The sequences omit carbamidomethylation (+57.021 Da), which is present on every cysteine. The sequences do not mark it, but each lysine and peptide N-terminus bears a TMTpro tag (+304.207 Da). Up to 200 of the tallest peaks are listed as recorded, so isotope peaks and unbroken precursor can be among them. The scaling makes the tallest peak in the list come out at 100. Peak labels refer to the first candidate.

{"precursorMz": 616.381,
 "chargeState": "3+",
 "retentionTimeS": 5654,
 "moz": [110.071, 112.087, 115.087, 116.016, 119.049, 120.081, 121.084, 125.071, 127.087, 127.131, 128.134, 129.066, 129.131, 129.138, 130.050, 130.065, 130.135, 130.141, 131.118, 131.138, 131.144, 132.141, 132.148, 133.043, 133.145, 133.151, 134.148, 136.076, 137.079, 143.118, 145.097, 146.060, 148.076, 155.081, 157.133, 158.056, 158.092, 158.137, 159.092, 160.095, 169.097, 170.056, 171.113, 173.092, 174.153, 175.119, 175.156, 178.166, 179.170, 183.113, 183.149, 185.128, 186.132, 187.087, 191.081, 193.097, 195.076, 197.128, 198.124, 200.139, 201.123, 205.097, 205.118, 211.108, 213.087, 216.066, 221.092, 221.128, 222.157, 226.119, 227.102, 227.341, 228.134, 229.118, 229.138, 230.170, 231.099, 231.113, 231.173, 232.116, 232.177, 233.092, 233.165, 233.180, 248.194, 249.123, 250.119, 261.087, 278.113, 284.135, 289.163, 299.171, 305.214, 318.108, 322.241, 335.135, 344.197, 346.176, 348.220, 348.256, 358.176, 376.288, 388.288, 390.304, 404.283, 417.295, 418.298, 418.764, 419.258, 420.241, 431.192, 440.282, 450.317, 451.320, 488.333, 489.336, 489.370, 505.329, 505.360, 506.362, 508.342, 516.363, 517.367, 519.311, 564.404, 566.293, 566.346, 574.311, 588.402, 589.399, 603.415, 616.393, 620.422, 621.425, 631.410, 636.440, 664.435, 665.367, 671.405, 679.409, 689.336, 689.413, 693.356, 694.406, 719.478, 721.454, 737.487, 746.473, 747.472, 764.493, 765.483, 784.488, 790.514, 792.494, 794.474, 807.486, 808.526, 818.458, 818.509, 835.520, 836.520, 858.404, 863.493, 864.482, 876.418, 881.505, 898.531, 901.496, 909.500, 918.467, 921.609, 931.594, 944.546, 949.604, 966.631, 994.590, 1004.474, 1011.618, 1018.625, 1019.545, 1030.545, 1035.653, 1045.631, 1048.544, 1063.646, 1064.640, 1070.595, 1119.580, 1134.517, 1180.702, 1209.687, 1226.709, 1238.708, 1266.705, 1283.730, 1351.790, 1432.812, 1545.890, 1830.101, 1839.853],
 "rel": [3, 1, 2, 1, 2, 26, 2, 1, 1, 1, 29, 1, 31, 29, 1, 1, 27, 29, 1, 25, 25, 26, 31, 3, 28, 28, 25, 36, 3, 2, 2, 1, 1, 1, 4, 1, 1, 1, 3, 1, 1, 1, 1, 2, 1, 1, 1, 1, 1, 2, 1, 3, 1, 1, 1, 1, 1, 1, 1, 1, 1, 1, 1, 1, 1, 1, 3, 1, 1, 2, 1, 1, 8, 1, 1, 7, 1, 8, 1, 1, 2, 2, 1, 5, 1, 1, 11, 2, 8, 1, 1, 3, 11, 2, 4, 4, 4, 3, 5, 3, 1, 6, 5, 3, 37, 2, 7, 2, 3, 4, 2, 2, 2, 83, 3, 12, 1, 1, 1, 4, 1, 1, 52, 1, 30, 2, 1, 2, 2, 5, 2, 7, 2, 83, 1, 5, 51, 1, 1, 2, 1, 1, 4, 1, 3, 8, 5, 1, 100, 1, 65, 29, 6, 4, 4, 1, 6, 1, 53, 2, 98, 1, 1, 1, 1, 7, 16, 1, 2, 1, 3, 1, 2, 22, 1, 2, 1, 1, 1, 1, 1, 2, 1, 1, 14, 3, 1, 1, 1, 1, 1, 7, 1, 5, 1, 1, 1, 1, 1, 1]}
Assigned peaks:
  451.320 y_1
  564.404 y_2
  621.425 y_3
  784.488 y_4
  898.531 y_5
  1011.618 y_6
  404.283 b_1
  517.367 b_2
  664.435 b_3
  765.483 b_4
  836.520 b_5
  949.604 b_6
  1063.646 b_7
  1226.709 b_8
  1283.730 b_9
  603.415 y_3-H2O
  881.505 y_5-NH3
  994.590 y_6-NH3
  747.472 b_4-H2O
  818.509 b_5-H2O
  931.594 b_6-H2O
  1045.631 b_7-H2O
  1209.687 b_8-NH3
  1266.705 b_9-NH3
  376.288 a_1
  489.370 a_2
  636.440 a_3
  737.487 a_4
  808.526 a_5
  921.609 a_6
  1035.653 a_7
  143.118 GL-CO internal
  145.097 TA-CO internal
  155.081 TA-H2O internal
  157.133 AL-CO internal
  171.113 GL internal
  173.092 TA internal
  185.128 AL internal
  193.097 YG-CO internal
  200.139 LN-CO internal
  221.092 YG internal
  221.128 FT-CO internal
  228.134 LN internal
  231.113 FT-H2O internal
  249.123 FT internal
  250.119 NY-CO internal
  278.113 NY internal
  299.171 ALN internal
  335.135 NYG internal
  120.081 Imm-F
  136.076 Imm-Y
  305.214 intact tag
  127.131 tag reporter
  128.134 tag reporter
  129.131 tag reporter
  129.138 tag reporter
  130.135 tag reporter
  130.141 tag reporter
  131.138 tag reporter
  131.144 tag reporter
  132.141 tag reporter
  132.148 tag reporter
  133.145 tag reporter
  133.151 tag reporter
  134.148 tag reporter
  121.084 Imm-F isotope
  137.079 Imm-Y isotope
  158.137 AL-CO internal isotope
  186.132 AL internal isotope
  229.138 LN internal isotope
  232.116 FT-H2O internal isotope
  1064.640 b_7 isotope
Matches:
1. VLFTALNYGLK [0.99]
PTMs: only the fixed ones
Chemical formula: C76[13C]14H145N15[15N]4O21
Calculated mass: 1846.1214 Da
Share of listed intensity explained: 85%
Backbone bonds with an ion: 10 of 10
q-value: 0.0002
From protein: Sphingomyelin phosphodiesterase (Smpd1, Q5XIA6)
Position in protein: 92-102
Precursor neutral mass: 1846.121 Da
Order not shown by the fragments: none

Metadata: Species: Rattus norvegicus. Sample details: material: hippocampus; time: aged (70 weeks old at start); tmt mix: ethanol gavage and water gavage rats; fraction: 9. Digestion enzyme: trypsin. Spectrometer: Q Exactive HF.